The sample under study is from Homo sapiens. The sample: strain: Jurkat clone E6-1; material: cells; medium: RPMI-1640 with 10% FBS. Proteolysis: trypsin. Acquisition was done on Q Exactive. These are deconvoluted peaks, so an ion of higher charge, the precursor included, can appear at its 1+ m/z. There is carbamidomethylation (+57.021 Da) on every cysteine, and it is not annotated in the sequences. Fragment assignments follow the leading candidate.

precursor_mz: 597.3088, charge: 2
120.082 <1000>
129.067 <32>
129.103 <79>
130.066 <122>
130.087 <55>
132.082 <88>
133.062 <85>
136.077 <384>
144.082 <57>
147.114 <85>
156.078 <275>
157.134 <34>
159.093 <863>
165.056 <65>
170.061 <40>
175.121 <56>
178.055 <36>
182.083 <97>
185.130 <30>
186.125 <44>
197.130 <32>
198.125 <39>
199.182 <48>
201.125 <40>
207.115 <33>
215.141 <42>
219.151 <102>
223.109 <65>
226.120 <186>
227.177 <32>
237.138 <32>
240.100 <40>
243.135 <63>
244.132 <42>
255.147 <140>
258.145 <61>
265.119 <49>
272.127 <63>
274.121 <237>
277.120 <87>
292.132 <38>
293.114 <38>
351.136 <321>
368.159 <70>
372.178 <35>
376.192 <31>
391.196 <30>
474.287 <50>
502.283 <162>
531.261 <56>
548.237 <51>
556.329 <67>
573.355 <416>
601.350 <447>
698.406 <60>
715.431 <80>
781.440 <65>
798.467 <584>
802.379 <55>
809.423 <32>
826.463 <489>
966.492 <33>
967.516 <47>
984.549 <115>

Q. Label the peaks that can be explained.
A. {"120.082": "F immonium", "136.077": "Y immonium", "159.093": "W immonium", "182.083": "y1", "197.130": "VP internal", "198.125": "PQ-CO internal", "226.120": "PQ internal", "237.138": "b2-NH3", "243.135": "b4-NH3(2+)", "368.159": "y2", "474.287": "a4", "502.283": "b4", "573.355": "a5", "601.350": "b5", "698.406": "b6", "798.467": "a7", "826.463": "b7"}

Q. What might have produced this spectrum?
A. RPTFVPQWY, 98%

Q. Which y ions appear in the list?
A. y1 and y2.

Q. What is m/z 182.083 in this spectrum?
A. m/z 182.083 is due to y1, that is, the last residue (Y), charge 1+.

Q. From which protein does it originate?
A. Zinc finger CCCH-type antiviral protein 1 (ZC3HAV1, Q7Z2W4), residues 682 to 690.

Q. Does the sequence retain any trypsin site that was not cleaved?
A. No missed cleavages.